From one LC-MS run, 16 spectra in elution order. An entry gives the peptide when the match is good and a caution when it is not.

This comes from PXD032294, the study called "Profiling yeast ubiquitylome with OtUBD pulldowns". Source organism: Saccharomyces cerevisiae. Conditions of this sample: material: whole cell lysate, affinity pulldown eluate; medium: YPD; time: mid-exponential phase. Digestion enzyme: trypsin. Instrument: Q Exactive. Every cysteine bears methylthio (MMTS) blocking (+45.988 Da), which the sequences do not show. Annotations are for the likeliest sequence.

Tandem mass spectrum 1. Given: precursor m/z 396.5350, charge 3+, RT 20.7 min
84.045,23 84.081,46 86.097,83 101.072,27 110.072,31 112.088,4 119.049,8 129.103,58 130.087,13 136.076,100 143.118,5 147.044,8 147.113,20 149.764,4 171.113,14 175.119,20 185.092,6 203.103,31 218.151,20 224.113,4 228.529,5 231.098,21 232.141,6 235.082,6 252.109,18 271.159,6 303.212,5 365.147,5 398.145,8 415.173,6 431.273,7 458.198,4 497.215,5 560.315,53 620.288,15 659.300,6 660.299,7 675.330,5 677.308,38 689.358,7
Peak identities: none
Proposed peptide: none found

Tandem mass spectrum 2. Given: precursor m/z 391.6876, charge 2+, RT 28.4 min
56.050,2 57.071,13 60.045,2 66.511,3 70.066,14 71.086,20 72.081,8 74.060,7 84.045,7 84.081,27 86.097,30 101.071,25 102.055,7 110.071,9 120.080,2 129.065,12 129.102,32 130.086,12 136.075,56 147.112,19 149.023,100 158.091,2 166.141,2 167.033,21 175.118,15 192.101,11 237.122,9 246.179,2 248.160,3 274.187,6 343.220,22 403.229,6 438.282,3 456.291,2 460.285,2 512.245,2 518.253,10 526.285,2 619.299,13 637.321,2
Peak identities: none
Proposed peptide: none found

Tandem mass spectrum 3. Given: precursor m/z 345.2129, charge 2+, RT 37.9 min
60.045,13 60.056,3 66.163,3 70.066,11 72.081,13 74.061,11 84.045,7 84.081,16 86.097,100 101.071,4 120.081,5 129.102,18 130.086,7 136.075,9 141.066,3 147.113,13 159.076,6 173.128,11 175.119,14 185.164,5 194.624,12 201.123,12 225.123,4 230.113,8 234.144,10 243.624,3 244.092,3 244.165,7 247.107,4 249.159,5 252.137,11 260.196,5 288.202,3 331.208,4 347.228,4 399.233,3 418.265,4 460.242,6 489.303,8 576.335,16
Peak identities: 147.113 (y1 +K) | 234.144 (y2 +S) | 347.228 (y3 +L) | 418.265 (y4 +A) | 489.303 (y5 +A) | 576.335 (y6 +S) | 201.123 (b2 +LS) | 129.102 (y1-18) | 130.086 (y1-17) | 173.128 (a2) | 244.165 (a3) | 141.066 (internal SA-18) | 159.076 (internal SA) | 230.113 (internal SAA) | 60.045 (imm S) | 84.081 (imm K-17) | 86.097 (imm L/I)
Proposed peptide: LSAALSK (very likely)

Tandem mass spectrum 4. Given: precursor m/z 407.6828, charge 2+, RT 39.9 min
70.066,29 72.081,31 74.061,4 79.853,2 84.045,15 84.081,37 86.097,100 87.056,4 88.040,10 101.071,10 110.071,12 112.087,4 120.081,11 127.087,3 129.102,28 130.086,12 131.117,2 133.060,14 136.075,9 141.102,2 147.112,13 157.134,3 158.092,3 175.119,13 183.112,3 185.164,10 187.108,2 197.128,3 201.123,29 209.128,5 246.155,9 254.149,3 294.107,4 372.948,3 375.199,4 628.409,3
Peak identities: none
Proposed peptide: none found

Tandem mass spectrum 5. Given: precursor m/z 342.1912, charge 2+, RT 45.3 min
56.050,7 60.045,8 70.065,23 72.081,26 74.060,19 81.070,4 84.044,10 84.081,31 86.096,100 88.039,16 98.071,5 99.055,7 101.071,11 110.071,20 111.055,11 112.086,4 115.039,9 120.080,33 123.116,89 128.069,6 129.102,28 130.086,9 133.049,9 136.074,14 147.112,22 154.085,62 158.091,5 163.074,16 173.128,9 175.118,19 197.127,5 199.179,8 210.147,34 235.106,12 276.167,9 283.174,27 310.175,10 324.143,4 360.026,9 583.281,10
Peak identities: none
Proposed peptide: no reliable match

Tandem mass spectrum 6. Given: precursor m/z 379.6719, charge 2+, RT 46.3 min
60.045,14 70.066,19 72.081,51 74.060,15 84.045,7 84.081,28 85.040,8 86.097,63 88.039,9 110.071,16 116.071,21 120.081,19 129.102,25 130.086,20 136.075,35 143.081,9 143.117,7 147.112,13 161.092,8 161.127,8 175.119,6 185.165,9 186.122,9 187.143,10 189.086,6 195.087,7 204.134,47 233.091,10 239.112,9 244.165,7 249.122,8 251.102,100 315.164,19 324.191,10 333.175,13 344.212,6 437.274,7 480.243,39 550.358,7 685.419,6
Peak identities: none
Proposed peptide: unidentified

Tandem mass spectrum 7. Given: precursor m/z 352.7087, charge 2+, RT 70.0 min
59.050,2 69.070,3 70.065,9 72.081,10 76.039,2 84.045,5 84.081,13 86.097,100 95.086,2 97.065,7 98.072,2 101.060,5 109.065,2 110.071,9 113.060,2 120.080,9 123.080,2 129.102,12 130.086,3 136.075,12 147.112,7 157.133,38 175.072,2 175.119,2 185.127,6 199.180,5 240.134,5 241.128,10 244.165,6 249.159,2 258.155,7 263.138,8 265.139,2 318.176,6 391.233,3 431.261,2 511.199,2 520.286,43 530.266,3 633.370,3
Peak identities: none
Proposed peptide: no peptide assigned

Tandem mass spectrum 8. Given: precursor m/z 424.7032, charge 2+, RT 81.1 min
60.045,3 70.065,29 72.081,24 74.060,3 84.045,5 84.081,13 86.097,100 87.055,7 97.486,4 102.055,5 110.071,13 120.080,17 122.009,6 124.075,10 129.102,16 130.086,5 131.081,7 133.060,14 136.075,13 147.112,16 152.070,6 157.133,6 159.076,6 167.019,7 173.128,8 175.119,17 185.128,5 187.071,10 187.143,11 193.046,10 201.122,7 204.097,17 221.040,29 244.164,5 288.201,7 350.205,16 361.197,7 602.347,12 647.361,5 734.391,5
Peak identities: 147.112 (y1 +K) | 602.347 (y6) | 350.205 (y7^2+ +P) | 129.102 (y1-18) | 130.086 (y1-17) | 122.009 (a1) | 70.065 (imm P) | 84.081 (imm K-17) | 86.097 (imm L/I)
Proposed peptide: CPGGDLLK (likely)

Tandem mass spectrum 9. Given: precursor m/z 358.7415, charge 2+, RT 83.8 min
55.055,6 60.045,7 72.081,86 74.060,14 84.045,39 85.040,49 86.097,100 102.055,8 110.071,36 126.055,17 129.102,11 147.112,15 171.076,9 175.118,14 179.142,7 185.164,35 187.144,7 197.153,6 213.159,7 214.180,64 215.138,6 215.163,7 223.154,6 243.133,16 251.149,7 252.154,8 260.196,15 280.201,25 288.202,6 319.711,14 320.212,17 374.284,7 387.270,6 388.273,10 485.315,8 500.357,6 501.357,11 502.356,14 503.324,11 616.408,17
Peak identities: none
Proposed peptide: unidentified

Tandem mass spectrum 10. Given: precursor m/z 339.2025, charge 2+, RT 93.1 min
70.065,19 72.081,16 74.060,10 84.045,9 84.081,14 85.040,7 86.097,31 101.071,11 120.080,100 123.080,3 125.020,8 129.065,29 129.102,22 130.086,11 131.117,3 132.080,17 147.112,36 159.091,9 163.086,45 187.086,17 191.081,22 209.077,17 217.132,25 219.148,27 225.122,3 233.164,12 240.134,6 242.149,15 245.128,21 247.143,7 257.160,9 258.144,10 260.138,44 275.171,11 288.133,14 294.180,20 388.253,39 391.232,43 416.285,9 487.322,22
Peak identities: none
Proposed peptide: unknown

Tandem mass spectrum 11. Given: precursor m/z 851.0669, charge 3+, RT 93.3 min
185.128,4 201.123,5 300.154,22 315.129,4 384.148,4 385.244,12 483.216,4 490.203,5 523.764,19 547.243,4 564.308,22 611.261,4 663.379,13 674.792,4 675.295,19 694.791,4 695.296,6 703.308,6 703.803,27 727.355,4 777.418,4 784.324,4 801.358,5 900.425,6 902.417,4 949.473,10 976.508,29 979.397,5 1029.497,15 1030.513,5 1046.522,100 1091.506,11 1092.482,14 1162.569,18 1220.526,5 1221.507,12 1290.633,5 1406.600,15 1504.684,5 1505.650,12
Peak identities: none
Proposed peptide: not identified

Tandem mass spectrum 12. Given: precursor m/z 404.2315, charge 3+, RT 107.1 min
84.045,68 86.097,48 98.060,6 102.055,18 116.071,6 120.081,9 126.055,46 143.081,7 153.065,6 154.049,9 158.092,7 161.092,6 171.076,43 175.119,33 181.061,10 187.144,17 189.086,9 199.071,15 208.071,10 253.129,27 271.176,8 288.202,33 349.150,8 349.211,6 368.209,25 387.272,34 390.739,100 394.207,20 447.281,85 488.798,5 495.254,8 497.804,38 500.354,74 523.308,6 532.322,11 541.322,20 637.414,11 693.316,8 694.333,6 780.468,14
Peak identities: none
Proposed peptide: no peptide assigned

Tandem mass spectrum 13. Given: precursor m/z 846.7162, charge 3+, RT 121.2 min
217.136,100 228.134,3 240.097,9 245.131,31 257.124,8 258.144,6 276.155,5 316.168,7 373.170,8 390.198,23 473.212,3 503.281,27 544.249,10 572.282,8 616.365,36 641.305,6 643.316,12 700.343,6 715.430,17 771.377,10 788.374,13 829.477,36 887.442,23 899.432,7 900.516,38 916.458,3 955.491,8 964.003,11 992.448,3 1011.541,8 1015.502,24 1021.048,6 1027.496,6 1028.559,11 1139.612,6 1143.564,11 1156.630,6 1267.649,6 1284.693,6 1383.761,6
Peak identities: none
Proposed peptide: not identified

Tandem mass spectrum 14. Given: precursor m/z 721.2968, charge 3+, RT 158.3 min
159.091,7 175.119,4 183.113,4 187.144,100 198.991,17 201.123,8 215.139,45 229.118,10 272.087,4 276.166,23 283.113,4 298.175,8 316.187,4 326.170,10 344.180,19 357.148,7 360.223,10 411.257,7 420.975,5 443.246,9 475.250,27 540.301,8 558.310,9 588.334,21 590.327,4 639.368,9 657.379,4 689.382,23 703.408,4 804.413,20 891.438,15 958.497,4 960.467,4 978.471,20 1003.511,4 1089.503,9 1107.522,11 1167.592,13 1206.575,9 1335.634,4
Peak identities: none
Proposed peptide: no confident match

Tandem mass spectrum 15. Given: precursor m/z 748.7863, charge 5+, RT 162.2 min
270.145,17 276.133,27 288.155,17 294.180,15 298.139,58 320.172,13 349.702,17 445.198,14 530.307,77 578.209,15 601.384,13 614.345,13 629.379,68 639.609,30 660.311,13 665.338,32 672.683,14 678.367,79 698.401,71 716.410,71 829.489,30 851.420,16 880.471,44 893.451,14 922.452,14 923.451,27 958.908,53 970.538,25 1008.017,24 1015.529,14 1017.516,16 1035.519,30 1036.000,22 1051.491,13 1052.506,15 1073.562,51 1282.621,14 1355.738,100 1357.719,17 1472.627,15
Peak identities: 880.471 (y8) | 1355.738 (y13) | 678.367 (y13^2+) | 1008.017 (y18^2+) | 298.139 (b3-18) | 288.155 (a3) | 660.311 (internal PYYHV)
Proposed peptide: (ac)-SSVGDFEEIILHDLKPYYHVPGAIHSEGITFVK (toss-up)

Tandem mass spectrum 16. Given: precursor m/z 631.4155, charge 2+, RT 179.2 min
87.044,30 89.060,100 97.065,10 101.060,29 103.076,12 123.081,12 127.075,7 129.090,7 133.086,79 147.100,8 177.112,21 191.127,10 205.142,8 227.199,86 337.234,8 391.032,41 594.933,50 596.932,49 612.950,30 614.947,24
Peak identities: none
Proposed peptide: unknown